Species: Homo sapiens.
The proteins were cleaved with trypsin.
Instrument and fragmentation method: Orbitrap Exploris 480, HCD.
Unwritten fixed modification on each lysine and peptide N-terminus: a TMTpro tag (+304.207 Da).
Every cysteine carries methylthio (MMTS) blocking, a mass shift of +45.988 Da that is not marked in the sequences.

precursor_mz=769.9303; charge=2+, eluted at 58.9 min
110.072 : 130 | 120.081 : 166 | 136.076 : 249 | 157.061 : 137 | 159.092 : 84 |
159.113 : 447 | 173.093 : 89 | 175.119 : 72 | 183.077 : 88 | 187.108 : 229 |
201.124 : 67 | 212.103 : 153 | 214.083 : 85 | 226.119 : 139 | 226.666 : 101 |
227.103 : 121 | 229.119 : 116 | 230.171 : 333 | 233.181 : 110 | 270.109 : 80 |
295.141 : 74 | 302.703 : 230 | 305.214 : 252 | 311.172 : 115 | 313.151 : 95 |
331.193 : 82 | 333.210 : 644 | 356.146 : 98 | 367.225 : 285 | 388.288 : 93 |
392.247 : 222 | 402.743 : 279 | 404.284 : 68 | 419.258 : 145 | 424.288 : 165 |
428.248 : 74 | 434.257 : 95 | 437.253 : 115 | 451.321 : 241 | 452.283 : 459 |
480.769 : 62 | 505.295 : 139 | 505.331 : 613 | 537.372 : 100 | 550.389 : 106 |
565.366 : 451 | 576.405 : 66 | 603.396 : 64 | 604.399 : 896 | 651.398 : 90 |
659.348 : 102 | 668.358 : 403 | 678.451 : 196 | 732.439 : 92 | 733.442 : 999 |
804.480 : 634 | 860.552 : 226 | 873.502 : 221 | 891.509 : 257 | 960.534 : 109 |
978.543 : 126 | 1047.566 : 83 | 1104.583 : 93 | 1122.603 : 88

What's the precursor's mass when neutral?
A neutral mass of 1537.846 Da follows from (m/z − 1.00728) × 2.

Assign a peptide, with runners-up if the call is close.
SLVEASSSGVSVL (confidence 0.99)

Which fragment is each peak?
tag ion 305.214, b1 392.247, b2 505.331, a3 576.405, b3 604.399, b4 733.442, b5 804.480, b6-H2O 873.502, b6 891.509, b7-H2O 960.534, b7 978.543, b8-H2O 1047.566, b9-H2O 1104.583, b9 1122.603

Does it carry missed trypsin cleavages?
None were missed.

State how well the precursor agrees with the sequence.
Calculation gives m/z 769.9335, hence an error of -4.1 ppm.

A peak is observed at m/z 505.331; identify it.
The peak at m/z 505.331 belongs to b2, i.e. the first 2 residues (SL), charge 1+.

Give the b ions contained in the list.
b1, b2, b3, b4, b5, b6, b7 and b9.